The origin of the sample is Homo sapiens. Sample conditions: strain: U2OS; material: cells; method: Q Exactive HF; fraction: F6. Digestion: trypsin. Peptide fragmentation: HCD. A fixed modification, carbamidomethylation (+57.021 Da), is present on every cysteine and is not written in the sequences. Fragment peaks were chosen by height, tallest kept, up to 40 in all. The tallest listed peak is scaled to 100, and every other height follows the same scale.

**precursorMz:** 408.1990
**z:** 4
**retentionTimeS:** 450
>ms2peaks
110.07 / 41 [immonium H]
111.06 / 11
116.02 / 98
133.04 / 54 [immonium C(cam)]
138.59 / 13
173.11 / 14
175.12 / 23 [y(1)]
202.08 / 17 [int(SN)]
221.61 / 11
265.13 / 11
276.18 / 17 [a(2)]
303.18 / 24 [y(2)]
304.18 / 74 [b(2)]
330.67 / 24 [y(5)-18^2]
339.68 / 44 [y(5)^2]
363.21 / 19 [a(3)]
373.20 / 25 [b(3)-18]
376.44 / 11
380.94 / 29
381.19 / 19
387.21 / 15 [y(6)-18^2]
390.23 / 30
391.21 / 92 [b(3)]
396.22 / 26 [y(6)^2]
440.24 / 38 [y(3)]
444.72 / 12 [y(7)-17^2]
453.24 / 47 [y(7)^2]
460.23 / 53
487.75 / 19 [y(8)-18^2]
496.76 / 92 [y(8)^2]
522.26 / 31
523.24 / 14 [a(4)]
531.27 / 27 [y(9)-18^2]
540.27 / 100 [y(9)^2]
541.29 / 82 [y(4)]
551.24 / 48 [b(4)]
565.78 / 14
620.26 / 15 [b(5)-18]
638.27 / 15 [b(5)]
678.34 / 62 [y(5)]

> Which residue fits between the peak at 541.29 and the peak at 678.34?
The gap amounts to 137.05; the matching residue is histidine (H) at residue mass 137.06.

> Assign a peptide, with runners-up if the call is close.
{"RFSCSSNLHTHQR": "high, 99%"}

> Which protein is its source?
Zinc finger protein 235 (ZNF235, Q14590), residues 439 to 451.